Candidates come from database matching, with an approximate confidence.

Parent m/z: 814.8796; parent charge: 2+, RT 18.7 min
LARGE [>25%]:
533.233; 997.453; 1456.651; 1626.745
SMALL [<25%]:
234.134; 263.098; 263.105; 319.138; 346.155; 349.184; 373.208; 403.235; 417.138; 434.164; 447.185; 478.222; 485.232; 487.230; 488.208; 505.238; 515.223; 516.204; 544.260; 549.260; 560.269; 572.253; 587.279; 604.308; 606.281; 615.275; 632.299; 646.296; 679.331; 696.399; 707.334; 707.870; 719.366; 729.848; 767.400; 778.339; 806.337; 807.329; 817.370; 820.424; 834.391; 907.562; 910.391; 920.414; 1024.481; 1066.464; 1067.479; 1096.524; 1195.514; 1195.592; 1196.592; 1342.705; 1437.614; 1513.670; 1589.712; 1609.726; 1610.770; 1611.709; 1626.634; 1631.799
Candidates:
* GNFDVVYDLQESSR, 98%
Mods: none | Theoretical neutral mass: 1627.7478 Da | Error: -1.9 ppm | Matched intensity: 42% | Bond coverage: 9 of 13 | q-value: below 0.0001 | Protein match: Glycosyl transferase family 9 (Amuc_0755, B2UQ56) | Protein positions: 81-94 | Precursor neutral mass: 1627.745 Da | Order not shown by the fragments: G1-F3, S12-R14
Assigned peaks:
319.138	b3+
349.184	y3+
417.138	b4-NH3+
434.164	b4+
478.222	y4+
505.238	a5+
515.223	b5-H2O+
516.204	b5-NH3+
533.233	b5+
604.308	a6+
606.281	y5+
615.275	b6-NH3+
632.299	b6+
719.366	y6+
778.339	b7-NH3+
817.370	y7-NH3+
834.391	y7+
910.391	b8+
997.453	y8+
1096.524	y9+
1195.592	y10+
1196.592	y10+ 13C
1437.614	b13-NH3+
Another precursor seems to contribute: LGPYEFIC(+57.02)TGDPEK (2+, m/z 813.38): y3+ 373.208, b5+ 560.269, b6+ 707.334, b7+ 820.424

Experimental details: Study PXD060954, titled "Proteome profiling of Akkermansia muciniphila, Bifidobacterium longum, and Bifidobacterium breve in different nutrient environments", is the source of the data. The biological source of the sample is Akkermansia muciniphila ATCC BAA-835. Experimental condition: strain: ATCC BAA-835; treatment: monoculture; medium: BHI base medium; material: cell pellet; time: 24 h. Digested with trypsin. The measurements were made on timsTOF Pro.